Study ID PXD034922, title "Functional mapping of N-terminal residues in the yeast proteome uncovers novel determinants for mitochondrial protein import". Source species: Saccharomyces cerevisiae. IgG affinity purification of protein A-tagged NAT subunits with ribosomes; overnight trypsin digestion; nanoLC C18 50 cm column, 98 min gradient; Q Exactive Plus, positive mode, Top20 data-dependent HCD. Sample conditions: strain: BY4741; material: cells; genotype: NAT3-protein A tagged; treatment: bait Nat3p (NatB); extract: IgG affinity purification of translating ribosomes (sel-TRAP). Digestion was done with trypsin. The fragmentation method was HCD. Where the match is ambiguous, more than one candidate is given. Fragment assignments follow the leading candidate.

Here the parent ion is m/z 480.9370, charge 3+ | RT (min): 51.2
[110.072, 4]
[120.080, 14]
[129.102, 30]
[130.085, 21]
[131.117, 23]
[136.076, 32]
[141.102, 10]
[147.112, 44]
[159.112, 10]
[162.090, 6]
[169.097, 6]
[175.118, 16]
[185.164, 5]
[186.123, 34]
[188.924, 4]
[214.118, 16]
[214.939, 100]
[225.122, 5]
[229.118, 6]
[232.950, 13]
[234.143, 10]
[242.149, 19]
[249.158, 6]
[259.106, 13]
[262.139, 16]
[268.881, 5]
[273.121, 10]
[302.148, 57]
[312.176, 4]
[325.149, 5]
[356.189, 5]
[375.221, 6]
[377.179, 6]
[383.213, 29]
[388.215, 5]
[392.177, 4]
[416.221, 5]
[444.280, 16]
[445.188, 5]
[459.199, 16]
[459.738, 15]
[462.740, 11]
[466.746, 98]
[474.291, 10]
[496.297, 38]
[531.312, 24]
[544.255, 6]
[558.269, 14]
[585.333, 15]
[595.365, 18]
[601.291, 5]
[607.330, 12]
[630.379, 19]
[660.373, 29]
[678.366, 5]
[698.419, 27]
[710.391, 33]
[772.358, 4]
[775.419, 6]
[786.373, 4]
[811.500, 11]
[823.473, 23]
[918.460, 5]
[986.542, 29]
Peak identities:
mz,ion
110.072,immonium H
136.076,immonium Y
175.118,y1
225.122,b2-NH3
242.149,b2
312.176,y2
356.189,b3
377.179,NVY internal
383.213,y3
392.177,YLD internal
496.297,y4
595.365,y5
601.291,b5-NH3
710.391,y6
823.473,y7
986.542,y8
Sequences that fit: {"LQNVYLDVLAHR": 0.99}
Modifications: none; Calculated monoisotopic mass: 1439.7885 Da; Precursor mass error: +0.5 ppm; Matched intensity: 25%; Bond coverage: 10 of 11; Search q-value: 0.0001; Protein: DNA polymerase alpha catalytic subunit A (POL1, P13382); Position in protein: 640-651; Taxon: Saccharomyces cerevisiae; Precursor neutral mass: 1439.789 Da
Apparently also in the isolation window: IRVESLLVSPISK/3 at m/z 480.96, with y1 147.112, y2 234.143, y4 444.280, y5 531.312, b5 585.333, y6 630.379, b6 698.419, b7 811.500